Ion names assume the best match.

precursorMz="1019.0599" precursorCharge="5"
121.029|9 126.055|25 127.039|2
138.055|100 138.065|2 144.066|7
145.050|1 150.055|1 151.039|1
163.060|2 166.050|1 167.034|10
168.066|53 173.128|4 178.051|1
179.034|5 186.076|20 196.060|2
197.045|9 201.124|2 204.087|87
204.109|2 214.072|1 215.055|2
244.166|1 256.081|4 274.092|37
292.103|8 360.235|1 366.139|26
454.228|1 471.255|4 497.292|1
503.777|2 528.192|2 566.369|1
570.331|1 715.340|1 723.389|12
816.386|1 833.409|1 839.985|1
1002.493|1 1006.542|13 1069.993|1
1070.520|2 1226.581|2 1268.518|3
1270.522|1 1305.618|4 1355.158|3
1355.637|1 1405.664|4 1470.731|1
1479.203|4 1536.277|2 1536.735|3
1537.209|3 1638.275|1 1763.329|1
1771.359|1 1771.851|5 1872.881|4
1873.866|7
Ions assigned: 360.235 (y3), 497.292 (y4), 723.389 (y6), 1006.542 (y9), 503.777 (y9++), 1069.993 (y19++), 1226.581 (y22++), 1305.618 (y24++), 1355.158 (y25++), 1405.664 (y26++), 1479.203 (y27++), 201.124 (b2), 471.255 (b5), 833.409 (b8), 1470.731 (y27-NH3++), 454.228 (b5-NH3), 715.340 (b7-NH3), 816.386 (b8-NH3), 1002.493 (b10-NH3), 173.128 (a2), 138.055 (HexNAc fragment), 144.066 (HexNAc fragment), 168.066 (HexNAc-2H2O), 186.076 (HexNAc-H2O), 204.087 (HexNAc), 274.092 (NeuAc-H2O), 292.103 (NeuAc), 366.139 (HexHexNAc), 528.192 (Hex2HexNAc), 1771.359 (Y0++), 1872.881 (Y1++), 1771.851 (Y0++ isotope)
Plausible peptides:
1) SLGNVN[Glycan:HexNAc3Hex4NeuAc1]FTVSAEALESQELC[Carbamidomethyl]GTEVPSVPEHGRK picked at isotope +1 - very likely
Formula: C209H337N47O97S | Calculated monoisotopic mass: 5089.2603 Da | Matched intensity: 79% | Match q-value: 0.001 | Source protein: Alpha-2-macroglobulin (A2M, P01023) | Residues: 864-896 | Protein's organism: Homo sapiens | Neutral mass: 5090.263 Da (M+1 peak) | Residues the ladder does not order: S1-L2, G3-V5, S10-A11, E12-L14, E15-V24, P25-V27, P28-E29, G31-K33

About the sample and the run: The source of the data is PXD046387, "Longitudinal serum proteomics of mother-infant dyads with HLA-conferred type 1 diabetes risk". Sample from Homo sapiens. Recorded for this sample: material: serum; clinical group: HLA-conferred type 1 diabetes risk. The proteins were cleaved with trypsin. MS instrument: Q Exactive HF | fragmentation: HCD.